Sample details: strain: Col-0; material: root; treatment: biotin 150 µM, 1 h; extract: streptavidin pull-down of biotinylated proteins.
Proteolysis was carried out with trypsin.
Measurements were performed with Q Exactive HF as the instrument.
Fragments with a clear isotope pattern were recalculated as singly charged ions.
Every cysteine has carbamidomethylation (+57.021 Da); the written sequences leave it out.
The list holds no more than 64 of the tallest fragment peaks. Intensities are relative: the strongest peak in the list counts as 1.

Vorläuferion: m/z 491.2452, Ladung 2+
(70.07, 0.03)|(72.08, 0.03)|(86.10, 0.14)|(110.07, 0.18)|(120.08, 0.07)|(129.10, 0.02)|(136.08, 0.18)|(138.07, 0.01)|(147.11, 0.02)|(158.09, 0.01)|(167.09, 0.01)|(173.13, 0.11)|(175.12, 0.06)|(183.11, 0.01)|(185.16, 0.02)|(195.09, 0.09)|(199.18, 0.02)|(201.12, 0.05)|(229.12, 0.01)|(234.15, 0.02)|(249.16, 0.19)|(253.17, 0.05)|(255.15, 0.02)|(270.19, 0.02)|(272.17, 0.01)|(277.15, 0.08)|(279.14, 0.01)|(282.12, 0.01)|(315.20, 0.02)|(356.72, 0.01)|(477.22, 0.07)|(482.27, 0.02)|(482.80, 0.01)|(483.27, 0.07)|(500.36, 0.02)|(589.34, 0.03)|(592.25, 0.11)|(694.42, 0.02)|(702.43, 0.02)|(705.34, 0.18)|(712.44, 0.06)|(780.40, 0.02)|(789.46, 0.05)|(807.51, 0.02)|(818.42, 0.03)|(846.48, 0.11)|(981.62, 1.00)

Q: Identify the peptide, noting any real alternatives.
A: YLIDACAR
ID confidence: high, 99%
Alternatives: none close

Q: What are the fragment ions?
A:
| m/z | ion |
|---|---|
| 86.10 | imm(L/I) |
| 136.08 | imm(Y) |
| 158.09 | y1-NH3 |
| 175.12 | y1 |
| 249.16 | a2 |
| 277.15 | b2 |
| 477.22 | y4 |
| 592.25 | y5 |
| 705.34 | y6 |
| 818.42 | y7 |